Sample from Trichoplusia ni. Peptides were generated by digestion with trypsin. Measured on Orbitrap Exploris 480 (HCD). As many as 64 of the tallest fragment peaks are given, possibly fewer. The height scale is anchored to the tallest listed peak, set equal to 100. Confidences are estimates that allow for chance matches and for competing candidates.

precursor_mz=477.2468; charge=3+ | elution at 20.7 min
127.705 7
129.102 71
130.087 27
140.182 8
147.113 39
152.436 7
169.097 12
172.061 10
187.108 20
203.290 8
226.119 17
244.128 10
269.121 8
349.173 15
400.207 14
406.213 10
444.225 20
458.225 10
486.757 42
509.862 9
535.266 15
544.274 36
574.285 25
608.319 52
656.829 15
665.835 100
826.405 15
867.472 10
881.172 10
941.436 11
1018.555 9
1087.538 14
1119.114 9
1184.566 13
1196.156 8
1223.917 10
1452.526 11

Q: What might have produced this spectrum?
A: VDKDERLPQSDK - near certain, 99%

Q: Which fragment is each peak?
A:
m/z 129.102: y1-H2O
m/z 130.087: y1-NH3
m/z 147.113: y1
m/z 187.108: a2
m/z 226.119: internal PQ
m/z 244.128: y2-H2O
m/z 349.173: y3
m/z 444.225: y11+++
m/z 458.225: b4
m/z 486.757: y8++
m/z 535.266: y9-H2O++
m/z 544.274: y9++
m/z 574.285: y5
m/z 608.319: y10++
m/z 656.829: y11-H2O++
m/z 665.835: y11++
m/z 1087.538: y9